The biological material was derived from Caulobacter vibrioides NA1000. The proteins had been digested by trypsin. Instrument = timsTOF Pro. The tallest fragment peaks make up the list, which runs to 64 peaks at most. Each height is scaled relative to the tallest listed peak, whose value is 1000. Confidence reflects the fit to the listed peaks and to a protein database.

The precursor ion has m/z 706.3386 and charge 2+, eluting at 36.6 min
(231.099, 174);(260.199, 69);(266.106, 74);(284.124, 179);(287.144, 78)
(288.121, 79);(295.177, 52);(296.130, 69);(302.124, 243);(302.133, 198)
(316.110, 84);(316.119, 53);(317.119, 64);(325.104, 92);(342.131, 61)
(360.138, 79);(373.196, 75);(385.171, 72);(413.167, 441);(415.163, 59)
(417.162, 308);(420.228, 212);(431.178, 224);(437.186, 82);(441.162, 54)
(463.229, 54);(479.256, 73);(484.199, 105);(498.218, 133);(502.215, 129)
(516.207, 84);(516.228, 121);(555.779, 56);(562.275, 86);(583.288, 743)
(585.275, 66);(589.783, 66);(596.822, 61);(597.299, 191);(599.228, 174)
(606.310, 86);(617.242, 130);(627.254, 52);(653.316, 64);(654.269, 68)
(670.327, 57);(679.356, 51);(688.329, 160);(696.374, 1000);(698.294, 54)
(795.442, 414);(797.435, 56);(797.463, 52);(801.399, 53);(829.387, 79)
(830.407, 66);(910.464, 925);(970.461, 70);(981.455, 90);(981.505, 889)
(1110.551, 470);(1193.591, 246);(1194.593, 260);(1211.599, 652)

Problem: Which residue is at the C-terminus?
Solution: Lysine, i.e. K.

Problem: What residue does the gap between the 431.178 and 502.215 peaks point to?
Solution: The two peaks differ by 71.037; this matches alanine (A), residue mass 71.037.

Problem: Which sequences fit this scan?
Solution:
  AETEADVLYC(cam)LK [99%]

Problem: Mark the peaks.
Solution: 260.199 [y2], 420.228 [y3], 583.288 [y4], 696.374 [y5], 795.442 [y6], 910.464 [y7], 981.505 [y8], 1110.551 [y9], 555.779 [y9^2+], 1211.599 [y10], 606.310 [y10^2+], 302.133 [b3], 431.178 [b4], 502.215 [b5], 617.242 [b6], 829.387 [b8], 679.356 [y5-NH3], 1193.591 [y10-H2O], 597.299 [y10-H2O^2+], 284.124 [b3-H2O], 413.167 [b4-H2O], 484.199 [b5-H2O], 599.228 [b6-H2O], 698.294 [b7-H2O], 801.399 [a8], 231.099 [internal-ET], 342.131 [internal-ETE-H2O], 360.138 [internal-ETE], 417.162 [internal-TEAD], 437.186 [internal-LYC(cam)], 1194.593 [y10-H2O isotope]